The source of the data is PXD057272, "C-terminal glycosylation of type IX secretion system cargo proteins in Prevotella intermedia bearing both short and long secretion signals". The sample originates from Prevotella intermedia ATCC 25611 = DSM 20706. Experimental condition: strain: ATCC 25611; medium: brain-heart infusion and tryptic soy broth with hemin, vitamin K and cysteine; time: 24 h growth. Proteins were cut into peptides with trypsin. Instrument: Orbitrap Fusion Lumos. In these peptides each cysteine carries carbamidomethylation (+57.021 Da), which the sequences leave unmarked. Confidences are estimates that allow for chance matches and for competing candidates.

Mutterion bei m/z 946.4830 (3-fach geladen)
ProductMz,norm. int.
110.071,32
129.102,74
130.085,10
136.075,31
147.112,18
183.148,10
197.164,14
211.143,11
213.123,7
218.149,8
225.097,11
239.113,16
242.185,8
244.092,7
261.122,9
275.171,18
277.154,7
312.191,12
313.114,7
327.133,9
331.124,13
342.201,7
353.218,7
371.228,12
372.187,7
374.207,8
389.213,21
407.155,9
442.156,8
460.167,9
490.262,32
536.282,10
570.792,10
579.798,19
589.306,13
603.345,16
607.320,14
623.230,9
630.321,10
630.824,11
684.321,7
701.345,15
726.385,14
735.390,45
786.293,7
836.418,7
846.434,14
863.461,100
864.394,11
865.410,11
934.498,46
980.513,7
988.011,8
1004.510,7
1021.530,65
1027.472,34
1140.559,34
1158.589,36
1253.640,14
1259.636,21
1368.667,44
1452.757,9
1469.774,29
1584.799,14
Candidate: KIESNEYYLIDPLTHSAPYLTNGAK - near certain, 99%
Modifications: none
Theoretical neutral mass: 2836.4283 Da
Cleavages seen: 18 of 24
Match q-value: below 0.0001
Residues the ladder does not order: K1-I2, S4-E6, P12-L13, P18-Y19
Marked peaks: 110.071 immonium H; 129.102 y1-H2O; 130.085 y1-NH3; 136.075 immonium Y; 147.112 y1; 183.148 internal-PL-CO; 211.143 internal-PL; 218.149 y2; 225.097 internal-HS; 239.113 internal-TH; 242.185 b2; 244.092 internal-NE; 261.122 internal-PY; 275.171 y3; 277.154 internal-YL; 312.191 internal-PLT; 313.114 internal-ESN-H2O; 327.133 internal-YY; 331.124 internal-ESN; 342.201 internal-LID; 353.218 b3-H2O; 371.228 b3; 372.187 y4-NH3; 374.207 internal-PYL; 389.213 y4; 407.155 internal-NEY; 460.167 internal-ESNE; 490.262 y5; 536.282 internal-PLTHS; 579.798 y11^2; 603.345 y6; 607.320 internal-PLTHSA; 630.321 y12^2; 630.824 y12^2 M+1; 684.321 b6-NH3; 701.345 b6; 726.385 y14-H2O^2; 735.390 y14^2; 846.434 y8-NH3; 863.461 y8; 934.498 y9; 1004.510 y10-NH3; 1021.530 y10; 1027.472 b8; 1140.559 b9; 1158.589 y11; 1253.640 b10; 1259.636 y12; 1368.667 b11; 1452.757 y14-NH3; 1469.774 y14; 1584.799 y15